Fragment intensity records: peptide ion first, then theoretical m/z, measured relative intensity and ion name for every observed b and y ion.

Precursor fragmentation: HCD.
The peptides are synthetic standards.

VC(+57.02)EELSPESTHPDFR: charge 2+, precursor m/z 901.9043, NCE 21
322.187 67 y2
534.267 67 y4
1085.501 100 y9
1172.533 67 y10
1269.542 33 b11
1481.621 33 b13

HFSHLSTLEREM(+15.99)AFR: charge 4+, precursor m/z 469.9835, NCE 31
175.119 12 y1
255.116 32 b4^2
285.135 16 b2
311.658 13 b5^2
322.187 1 y2
355.174 14 b6^2
372.167 12 b3
393.224 5 y3
413.205 3 y6^2
477.727 11 y7^2
502.589 7 y12^3
509.226 61 b4
531.600 3 y13^3
534.269 13 y8^2
540.260 3 y4
580.623 8 y14^3
584.793 36 y9^2
604.812 3 b10^2
628.309 100 y10^2
684.851 18 y11^2
753.380 3 y12^2

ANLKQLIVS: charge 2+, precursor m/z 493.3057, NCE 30
106.050 15 y1
186.087 14 b2
205.118 48 y2
299.171 7 b3
334.708 8 b6^2
391.250 4 b7^2
427.266 7 b4
555.325 18 b5
668.409 100 b6
687.440 2 y6
781.493 75 b7
880.561 6 b8

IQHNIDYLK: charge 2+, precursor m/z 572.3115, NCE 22
147.113 13 y1
242.150 50 b2
260.197 4 y2
379.209 15 b3
423.260 20 y3
442.717 2 b7^2
451.740 100 y7^2
493.252 5 b4
499.259 2 b8^2
515.769 27 y8^2
538.287 6 y4
606.336 5 b5
651.371 6 y5
721.363 15 b6
765.414 21 y6
884.426 9 b7
902.473 96 y7
997.510 14 b8
1030.532 2 y8

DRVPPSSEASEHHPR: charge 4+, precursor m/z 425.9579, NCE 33
175.119 9 y1
205.119 4 y3^2
234.632 7 b4^2
272.135 28 b2
272.172 40 y2
273.648 10 y4^2
283.158 1 b5^2
338.170 2 y5^2
371.204 100 b3
381.686 8 y6^2
409.231 21 y3
417.204 18 y7^2
468.257 6 b4
481.726 4 y8^2
525.242 10 y9^2
546.290 13 y4
568.758 8 y10^2
617.284 4 y11^2
652.341 3 b6
675.332 5 y5
739.373 1 b7
762.364 10 y6
833.401 8 y7
962.444 2 y8

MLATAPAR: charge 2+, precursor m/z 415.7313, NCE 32
175.119 9 y1
245.132 19 b2
316.169 4 b3
343.209 13 y3
414.246 13 y4
515.294 32 y5
586.331 100 y6
699.415 21 y7

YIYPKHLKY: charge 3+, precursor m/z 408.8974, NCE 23
182.081 5 y1
277.155 20 b2
280.663 7 y4^2
310.176 4 y2
333.186 1 b5^2
344.711 3 y5^2
393.237 29 y6^2
423.260 2 y3
474.769 100 y7^2
531.311 22 y8^2
560.319 3 y4
688.414 1 y5
785.467 9 y6

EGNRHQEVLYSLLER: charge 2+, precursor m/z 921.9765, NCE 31
175.119 70 y1
426.191 3 b7^2
457.215 23 b4
475.726 7 b8^2
532.268 4 b9^2
594.274 4 b5
613.799 11 b10^2
617.362 4 y5
657.315 11 b11^2
693.872 7 y11^2
722.333 3 b6
770.399 3 b13^2
771.923 3 y12^2
780.425 11 y6
834.921 3 b14^2
851.375 16 b7
857.455 100 y14^2
893.509 12 y7
950.444 6 b8
992.578 21 y8
1063.528 3 b9
1121.620 3 y9
1226.591 4 b10
1249.679 13 y10
1386.738 19 y11
1539.791 2 b13
1668.834 18 b14

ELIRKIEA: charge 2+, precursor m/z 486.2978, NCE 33
219.098 14 y2
243.134 35 b2
365.235 18 y6^2
377.253 26 b6^2
421.777 39 y7^2
441.774 66 b7^2
460.277 10 y4
512.319 11 b4
616.378 34 y5
640.414 100 b5
729.462 90 y6
753.498 50 b6
842.546 9 y7
882.541 9 b7

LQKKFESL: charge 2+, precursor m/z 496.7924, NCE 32
132.102 22 y1
219.134 37 y2
242.150 34 b2
323.208 1 b5^2
348.177 2 y3
376.221 2 y6^2
387.729 3 b6^2
431.245 41 b7^2
440.250 33 y7^2
495.245 4 y4
498.340 3 b4
623.340 29 y5
751.435 100 y6
774.451 13 b6
861.483 12 b7
879.493 19 y7

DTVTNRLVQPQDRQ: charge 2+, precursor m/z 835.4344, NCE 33
147.076 8 y1
217.082 6 b2
303.178 44 y2
316.150 2 b3
417.198 2 b4
418.204 4 y3
546.263 1 y4
570.318 3 y9^2
643.316 29 y5
677.863 2 y11^2
687.342 7 b6
727.397 4 y12^2
762.400 20 b13^2
777.921 100 y13^2
800.426 4 b7
870.443 12 y7
899.495 9 b8
983.527 11 y8
1027.553 21 b9
1252.664 5 b11
1253.671 2 y10
1367.691 11 b12

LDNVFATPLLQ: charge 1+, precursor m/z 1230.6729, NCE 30
147.076 8 y1
260.160 42 y2
343.161 19 b3
442.230 15 b4
470.297 100 y4
571.345 20 y5
589.298 5 b5
660.335 7 b6
761.383 16 b7